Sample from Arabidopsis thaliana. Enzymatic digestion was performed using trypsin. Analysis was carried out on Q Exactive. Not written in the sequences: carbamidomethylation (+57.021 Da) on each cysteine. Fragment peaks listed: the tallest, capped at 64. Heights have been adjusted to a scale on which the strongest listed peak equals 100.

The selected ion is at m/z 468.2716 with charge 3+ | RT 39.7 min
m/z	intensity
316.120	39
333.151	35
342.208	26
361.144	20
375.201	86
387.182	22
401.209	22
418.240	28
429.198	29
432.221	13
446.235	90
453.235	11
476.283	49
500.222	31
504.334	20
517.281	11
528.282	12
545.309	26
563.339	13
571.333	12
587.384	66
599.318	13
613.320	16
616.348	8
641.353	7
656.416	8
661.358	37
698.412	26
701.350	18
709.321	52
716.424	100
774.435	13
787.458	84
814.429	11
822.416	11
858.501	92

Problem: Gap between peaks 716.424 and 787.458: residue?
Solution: The match is alanine (A): gap 71.034, residue mass 71.037.

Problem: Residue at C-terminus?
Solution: Lysine, K.

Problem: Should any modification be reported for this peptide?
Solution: No, none to report.

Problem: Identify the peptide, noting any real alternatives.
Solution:
- LFNAVAAEDLIVK, confident, 99%

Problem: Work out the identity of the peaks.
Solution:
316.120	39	unassigned
333.151	35	unassigned
342.208	26	unassigned
361.144	20	unassigned
375.201	86	b3
387.182	22	unassigned
401.209	22	unassigned
418.240	28	unassigned
429.198	29	int. AEDL
432.221	13	unassigned
446.235	90	b4
453.235	11	unassigned
476.283	49	unassigned
500.222	31	unassigned
504.334	20	unassigned
517.281	11	unassigned
528.282	12	b5-17
545.309	26	b5
563.339	13	unassigned
571.333	12	unassigned
587.384	66	y5
599.318	13	b6-17
613.320	16	unassigned
616.348	8	b6
641.353	7	unassigned
656.416	8	unassigned
661.358	37	unassigned
698.412	26	y6-18
701.350	18	unassigned
709.321	52	unassigned
716.424	100	y6
774.435	13	unassigned
787.458	84	y7
814.429	11	unassigned
822.416	11	unassigned
858.501	92	y8

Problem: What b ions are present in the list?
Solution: b3, b4, b5 and b6.

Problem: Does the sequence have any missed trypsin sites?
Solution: None were missed.